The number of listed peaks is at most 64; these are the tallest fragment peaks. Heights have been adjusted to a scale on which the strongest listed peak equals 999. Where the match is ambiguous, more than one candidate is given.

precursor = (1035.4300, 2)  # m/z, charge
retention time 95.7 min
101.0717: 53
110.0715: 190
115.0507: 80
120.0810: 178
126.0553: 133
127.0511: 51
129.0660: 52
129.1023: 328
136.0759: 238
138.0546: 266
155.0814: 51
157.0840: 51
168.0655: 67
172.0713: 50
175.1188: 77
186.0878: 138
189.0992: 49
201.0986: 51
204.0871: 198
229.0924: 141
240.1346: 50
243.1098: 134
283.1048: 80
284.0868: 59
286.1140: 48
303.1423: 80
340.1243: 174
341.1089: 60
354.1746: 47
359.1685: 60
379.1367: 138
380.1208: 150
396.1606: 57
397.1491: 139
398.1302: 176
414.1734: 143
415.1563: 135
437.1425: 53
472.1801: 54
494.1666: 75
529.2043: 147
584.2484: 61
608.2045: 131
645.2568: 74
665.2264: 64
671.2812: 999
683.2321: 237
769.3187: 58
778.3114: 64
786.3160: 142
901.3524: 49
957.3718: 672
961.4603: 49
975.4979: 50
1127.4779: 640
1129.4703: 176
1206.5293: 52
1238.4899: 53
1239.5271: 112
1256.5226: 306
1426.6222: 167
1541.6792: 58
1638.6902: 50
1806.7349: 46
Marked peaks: 584.2484: y4+, 671.2812: y5+, 786.3160: y6+, 957.3718: y8+, 1127.4779: y10+, 1256.5226: y11+, 1426.6222: y13+, 115.0507: b2+, 172.0713: b3+, 229.0924: b4+, 286.1140: b5+, 414.1734: b6+, 529.2043: b7+, 396.1606: b6-H2O+, 397.1491: b6-NH3+, 683.2321: b9-H2O+, 201.0986: a4+, 186.0878: GQ internal, 243.1098: GGQ internal, 359.1685: DSR internal, 101.0717: Imm-Q, 136.0759: Imm-Y
Rank 1: GGGGGQDN[+0.9840]GLEGLGNDSRDMY
Estimated probability: 0.95
PTMs: deamidation on N8
Theoretical neutral mass: 2068.8392 Da
Precursor mass error: +3.0 ppm
Share of listed intensity explained: 53%
Measured neutral mass: 2068.845 Da
Order taken from the database: G9-L10, G12-L13, G14-N15, R18-Y21

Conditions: Taxon: Homo sapiens. The sample: material: peripheral blood mononuclear cells; treatment: inflammatory stimulation plus dexamethasone; extract: nuclear proteins; method: Q Exactive LC-MS/MS. Fragmentation type: HCD.